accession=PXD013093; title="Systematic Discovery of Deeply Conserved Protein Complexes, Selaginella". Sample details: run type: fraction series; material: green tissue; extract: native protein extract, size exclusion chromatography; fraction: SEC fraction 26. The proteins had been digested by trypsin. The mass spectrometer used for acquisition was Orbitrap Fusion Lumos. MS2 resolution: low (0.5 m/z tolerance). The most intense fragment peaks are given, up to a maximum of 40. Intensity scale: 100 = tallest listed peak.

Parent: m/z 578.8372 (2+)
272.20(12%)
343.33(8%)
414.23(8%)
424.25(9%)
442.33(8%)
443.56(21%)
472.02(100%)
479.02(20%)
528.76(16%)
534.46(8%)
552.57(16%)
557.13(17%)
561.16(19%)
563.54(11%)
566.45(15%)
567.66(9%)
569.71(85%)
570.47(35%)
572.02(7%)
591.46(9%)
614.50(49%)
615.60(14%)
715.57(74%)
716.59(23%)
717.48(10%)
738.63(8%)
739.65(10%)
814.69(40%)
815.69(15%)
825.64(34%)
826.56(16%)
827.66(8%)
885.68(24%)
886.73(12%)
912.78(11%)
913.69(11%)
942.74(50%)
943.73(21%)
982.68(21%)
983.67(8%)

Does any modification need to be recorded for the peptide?
No, nothing to report.

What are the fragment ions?
614.50 [y5]; 715.57 [y6 +T]; 814.69 [y7 +V]; 885.68 [y8 +A]; 443.56 [y8++]; 942.74 [y9 +G]; 472.02 [y9++]; 343.33 [b4]; 442.33 [b5 +V]; 739.65 [b8 +TPV]; 982.68 [b10 +KD]; 272.20 [b3 or y2-H2O]; 569.71 [prec-H2O++]; 615.60 [y5 isotope]; 716.59 [y6 isotope]; 815.69 [y7 isotope]; 886.73 [y8 isotope]; 943.73 [y9 isotope]; 983.67 [b10 isotope]

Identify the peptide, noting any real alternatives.
TLGAVTPVKDR (confidence 0.99)

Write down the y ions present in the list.
y5, y6, y7, y8 and y9.

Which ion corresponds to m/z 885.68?
You are looking at y8 at m/z 885.68, which corresponds to the last 8 residues (AVTPVKDR), charge 1+.

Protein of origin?
Uncharacterized protein (SELMODRAFT_410096, D8RDG4), residues 345 to 355 (other genes whose proteins hold it: 4).